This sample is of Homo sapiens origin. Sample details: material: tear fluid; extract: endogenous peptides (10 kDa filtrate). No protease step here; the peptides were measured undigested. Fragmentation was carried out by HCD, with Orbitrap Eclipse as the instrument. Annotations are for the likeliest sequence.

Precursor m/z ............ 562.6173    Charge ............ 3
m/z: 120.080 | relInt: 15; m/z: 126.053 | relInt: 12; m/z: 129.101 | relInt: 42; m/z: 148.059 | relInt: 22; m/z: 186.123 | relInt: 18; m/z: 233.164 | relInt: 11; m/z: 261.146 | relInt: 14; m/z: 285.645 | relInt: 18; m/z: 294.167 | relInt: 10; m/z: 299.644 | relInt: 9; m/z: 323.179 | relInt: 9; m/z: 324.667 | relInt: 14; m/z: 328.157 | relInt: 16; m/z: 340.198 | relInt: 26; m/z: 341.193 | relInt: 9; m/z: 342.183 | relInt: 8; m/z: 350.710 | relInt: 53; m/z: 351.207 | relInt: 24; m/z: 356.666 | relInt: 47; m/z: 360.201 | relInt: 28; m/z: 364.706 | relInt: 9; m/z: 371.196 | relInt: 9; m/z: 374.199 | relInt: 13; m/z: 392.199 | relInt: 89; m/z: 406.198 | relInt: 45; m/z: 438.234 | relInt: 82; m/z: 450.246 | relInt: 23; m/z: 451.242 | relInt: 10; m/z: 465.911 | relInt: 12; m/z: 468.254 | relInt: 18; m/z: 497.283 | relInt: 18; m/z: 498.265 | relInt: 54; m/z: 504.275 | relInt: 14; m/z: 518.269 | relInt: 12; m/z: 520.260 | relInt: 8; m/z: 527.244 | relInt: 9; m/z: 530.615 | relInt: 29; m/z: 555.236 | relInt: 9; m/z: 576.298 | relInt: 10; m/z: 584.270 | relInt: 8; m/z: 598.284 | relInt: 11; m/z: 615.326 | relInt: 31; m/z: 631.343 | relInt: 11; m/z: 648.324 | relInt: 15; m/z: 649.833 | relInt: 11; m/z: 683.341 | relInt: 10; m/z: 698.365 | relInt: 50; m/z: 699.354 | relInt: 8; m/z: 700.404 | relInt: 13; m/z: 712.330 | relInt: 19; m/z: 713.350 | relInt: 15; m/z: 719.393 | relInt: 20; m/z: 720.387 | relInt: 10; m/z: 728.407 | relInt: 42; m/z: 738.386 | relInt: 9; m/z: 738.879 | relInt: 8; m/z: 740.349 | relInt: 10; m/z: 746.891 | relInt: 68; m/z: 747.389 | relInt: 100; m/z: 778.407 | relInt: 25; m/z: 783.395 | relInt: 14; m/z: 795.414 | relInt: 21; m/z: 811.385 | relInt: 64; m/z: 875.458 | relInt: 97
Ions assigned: 148.059 y1, 261.146 y2, 778.407 y7, 875.458 y8, 438.234 y8(2+), 598.284 b6, 299.644 b6(2+), 328.157 b7(2+), 712.330 b8, 356.666 b8(2+), 811.385 b9, 406.198 b9(2+), 713.350 b15(2+), 518.269 y4-H2O, 120.080 b3-H2O(2+), 648.324 b8-CH4SO, 747.389 b9-CH4SO, 783.395 a9, 340.198 int(PGGK), 468.254 int(PGGKQ), 615.326 int(PGGKQF)
What it could be: {"AGKGM(ox)HGGVPGGKQFIE": "90%"}
Modified residues: oxidation on M5 | Monoisotopic mass: 1684.8355 Da | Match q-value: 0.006 | Protein match: Extracellular glycoprotein lacritin (LACRT, Q9GZZ8) | Protein's organism: Homo sapiens | Precursor neutral mass: 1684.830 Da | Stretches of unproven order: A1-H6, G11-F15